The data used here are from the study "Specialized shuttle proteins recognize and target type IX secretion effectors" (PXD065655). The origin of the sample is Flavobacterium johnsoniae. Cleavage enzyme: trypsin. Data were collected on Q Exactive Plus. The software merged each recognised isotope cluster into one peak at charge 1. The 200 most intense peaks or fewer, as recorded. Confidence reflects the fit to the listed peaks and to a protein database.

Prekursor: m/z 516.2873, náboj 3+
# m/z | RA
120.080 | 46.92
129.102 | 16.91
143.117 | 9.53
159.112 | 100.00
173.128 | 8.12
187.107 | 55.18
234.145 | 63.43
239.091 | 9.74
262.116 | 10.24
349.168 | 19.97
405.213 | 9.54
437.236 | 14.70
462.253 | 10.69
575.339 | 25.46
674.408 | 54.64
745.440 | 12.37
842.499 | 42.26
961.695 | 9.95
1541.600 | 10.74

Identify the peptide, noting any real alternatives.
SVISGFNPAVLLDSK - confident

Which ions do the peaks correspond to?
120.080 (Imm-F) | 129.102 (y1-H2O+) | 159.112 (a2+) | 187.107 (b2+) | 234.145 (y2+) | 262.116 (internal FN) | 349.168 (y3+) | 405.213 (internal ISGF) | 462.253 (y4+) | 575.339 (y5+) | 674.408 (y6+) | 745.440 (y7+) | 842.499 (y8+)

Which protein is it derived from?
T9SS C-terminal target domain-containing protein (SAMN05444388_108162, A0A1M6PPE8), residues 333 to 347 (other genes whose proteins hold it: 1).

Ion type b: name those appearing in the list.
b2.